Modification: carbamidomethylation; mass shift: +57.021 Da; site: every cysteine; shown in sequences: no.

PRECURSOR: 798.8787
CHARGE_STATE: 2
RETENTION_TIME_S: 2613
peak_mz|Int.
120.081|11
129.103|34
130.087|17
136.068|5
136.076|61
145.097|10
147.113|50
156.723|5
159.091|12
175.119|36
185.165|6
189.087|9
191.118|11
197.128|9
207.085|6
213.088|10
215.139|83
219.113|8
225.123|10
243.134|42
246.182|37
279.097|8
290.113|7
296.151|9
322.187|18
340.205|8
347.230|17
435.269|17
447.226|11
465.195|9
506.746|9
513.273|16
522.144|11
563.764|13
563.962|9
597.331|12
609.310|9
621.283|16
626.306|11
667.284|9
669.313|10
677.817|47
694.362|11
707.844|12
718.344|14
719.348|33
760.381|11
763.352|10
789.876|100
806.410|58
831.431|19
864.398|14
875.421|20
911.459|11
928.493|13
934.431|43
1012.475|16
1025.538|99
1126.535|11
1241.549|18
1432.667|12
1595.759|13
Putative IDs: {"EIIDNHDYSYTVK": "99%"}
Precursor mass error: -2.4 ppm
Share of listed intensity explained: 51%
Protein: Filamin-C (FLNC, Q14315)
Residues: 919-931
Observed mass: 1595.743 Da
Order not shown by the fragments: E1-I2, S9-Y10
Matched peaks:
y1-H2O 129.103
y1-NH3 130.087
imm(Y) 136.076
y1 147.113
a2 215.139
b2-H2O 225.123
b2 243.134
y2 246.182
internal DY 279.097
y3 347.230
y8^2+ 506.746
y9^2+ 563.764
y5 597.331
y10^2+ 621.283
b11-H2O^2+ 667.284
y11-NH3^2+ 669.313
y11^2+ 677.817
y6 760.381
p-H2O^2+ 789.876
y7 875.421
y8 1012.475
y9 1126.535
y10 1241.549

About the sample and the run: Material from Homo sapiens was analysed. Precursor fragmentation: HCD.